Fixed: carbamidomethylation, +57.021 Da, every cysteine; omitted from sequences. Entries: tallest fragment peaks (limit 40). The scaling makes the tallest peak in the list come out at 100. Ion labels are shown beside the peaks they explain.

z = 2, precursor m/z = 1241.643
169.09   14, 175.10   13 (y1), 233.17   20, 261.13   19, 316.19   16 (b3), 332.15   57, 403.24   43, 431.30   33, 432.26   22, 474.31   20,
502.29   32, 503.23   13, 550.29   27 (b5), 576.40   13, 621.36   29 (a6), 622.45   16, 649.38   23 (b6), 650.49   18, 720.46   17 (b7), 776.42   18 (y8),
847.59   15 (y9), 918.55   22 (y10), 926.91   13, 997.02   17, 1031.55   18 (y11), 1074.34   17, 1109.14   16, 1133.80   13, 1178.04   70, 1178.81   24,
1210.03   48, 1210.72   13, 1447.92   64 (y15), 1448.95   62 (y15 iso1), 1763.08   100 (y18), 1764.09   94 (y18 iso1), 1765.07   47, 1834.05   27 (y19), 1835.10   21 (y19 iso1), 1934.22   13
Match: FAPYAVAPAFPFATLAAGTGETGVR, probability 0.99
Explained intensity: 48%; Cleavages seen: 10 of 24; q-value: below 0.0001; Protein match: Protease prsW family protein (TGME49_215010, S8EZD4); Taxon: Toxoplasma gondii; Neutral mass: 2481.271 Da; Stretches of unproven order: F1-P3, Y4-A5, P8-F10, P11-T14, G18-V24

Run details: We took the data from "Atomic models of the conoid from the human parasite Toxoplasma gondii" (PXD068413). Sample from Toxoplasma gondii. Protein cleavage by trypsin. MS instrument: Orbitrap Eclipse. The fragment scans are low resolution (about ±0.5 m/z).